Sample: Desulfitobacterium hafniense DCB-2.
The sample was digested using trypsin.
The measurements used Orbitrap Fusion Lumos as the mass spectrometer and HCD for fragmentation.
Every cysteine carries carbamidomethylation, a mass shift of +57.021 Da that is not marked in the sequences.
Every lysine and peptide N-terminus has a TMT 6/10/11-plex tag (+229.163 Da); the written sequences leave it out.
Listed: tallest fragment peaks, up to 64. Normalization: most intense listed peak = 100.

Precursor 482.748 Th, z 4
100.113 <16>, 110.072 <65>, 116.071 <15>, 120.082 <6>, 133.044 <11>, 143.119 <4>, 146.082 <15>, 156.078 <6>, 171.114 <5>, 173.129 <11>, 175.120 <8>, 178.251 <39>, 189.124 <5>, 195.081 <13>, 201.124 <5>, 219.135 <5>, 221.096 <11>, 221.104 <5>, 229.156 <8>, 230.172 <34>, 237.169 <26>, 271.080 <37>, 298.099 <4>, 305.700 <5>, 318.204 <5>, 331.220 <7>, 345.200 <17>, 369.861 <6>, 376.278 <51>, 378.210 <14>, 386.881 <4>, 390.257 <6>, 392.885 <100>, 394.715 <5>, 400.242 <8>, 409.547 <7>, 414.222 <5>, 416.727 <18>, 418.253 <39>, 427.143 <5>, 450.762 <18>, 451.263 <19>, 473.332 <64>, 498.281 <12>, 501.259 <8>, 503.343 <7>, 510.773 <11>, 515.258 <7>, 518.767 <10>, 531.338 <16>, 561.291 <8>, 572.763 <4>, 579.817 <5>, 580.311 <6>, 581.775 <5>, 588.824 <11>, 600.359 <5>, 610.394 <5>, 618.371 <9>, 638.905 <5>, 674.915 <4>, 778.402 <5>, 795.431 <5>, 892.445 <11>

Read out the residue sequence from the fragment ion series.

With m/z 482.748 and charge 4+, the precursor has a neutral mass of 1926.963 Da.

From a start of water plus a proton (19.018), the y ions read from the C-terminal end:
y1 376.278: +357.260 = K(+229.16)
y2 473.332: +97.054 = P
y3 610.394: +137.062 = H
Step from the final y ion to the whole peptide (MH+): 1317.58 = residues left unassigned

b ions: N-terminus first, starting mass one proton (1.007):
b1 331.220: +330.213 = T with the terminal +229.16
b2 418.253: +87.033 = S
b3 531.338: +113.085 = L/I
b4 618.371: +87.033 = S
b5 778.402: +160.031 = C(+57.02)
b6 892.445: +114.043 = N

Joining the ladders at b 892.445 and y 610.394: 426.14 = residues left unassigned

Partial sequence: TSLSCN<gap 426.14>HPK. Read L as L or I.

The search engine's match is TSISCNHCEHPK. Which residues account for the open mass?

The gap of 426.14 is HC(cam)E, calculated 426.132.
The peptide's calculated mass is 1926.945 Da.

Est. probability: 0.99
Peak annotations:
110.072  imm(H)
473.332  y2
376.278  y1
418.253  b2
230.172  tag ion
237.169  y2^2
531.338  b3
133.044  imm(C(cam))
892.445  b6
518.767  y6^2
618.371  b4
400.242  b2-H2O
515.258  b7^2
503.343  a3
331.220  b1
390.257  a2
427.143  internal-HCE
600.359  b4-H2O
305.700  y3^2
610.394  y3
778.402  b5